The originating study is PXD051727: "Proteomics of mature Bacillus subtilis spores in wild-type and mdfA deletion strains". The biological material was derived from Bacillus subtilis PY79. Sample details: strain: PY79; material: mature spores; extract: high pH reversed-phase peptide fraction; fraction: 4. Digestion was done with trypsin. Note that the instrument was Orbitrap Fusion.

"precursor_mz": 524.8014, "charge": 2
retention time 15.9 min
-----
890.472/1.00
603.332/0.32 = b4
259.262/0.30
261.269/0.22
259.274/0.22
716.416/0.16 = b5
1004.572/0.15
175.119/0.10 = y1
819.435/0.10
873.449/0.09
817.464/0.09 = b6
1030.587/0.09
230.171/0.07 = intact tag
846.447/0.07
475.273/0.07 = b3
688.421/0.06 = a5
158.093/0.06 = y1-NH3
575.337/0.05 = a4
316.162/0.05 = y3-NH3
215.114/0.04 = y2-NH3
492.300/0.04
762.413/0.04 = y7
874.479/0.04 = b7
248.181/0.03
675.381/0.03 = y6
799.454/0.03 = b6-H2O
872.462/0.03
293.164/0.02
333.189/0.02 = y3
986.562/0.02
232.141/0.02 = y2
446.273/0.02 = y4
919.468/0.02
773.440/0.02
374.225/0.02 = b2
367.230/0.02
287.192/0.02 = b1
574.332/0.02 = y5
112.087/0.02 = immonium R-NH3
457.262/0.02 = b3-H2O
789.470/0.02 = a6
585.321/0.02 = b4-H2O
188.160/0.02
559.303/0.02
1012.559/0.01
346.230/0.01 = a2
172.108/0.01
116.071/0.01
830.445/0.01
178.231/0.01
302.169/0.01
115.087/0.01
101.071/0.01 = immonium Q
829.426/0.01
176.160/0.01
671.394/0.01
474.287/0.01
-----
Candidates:
#1 [+229.1629]-GSTQLTGR (99%)
Modifications: a TMT 6/10/11-plex tag on the N-terminus; Elemental formula: C40[13C]4H78N13[15N]O15; Monoisotopic mass: 1047.5876 Da; Mass error: +0.7 ppm; Share of listed intensity explained: 35%; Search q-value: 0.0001; Source protein: Uncharacterized FAD-linked oxidoreductase YvdP (yvdP, O06997); Residues: 2-9; Protein's organism: Bacillus subtilis; Order not fixed by the main ion series: none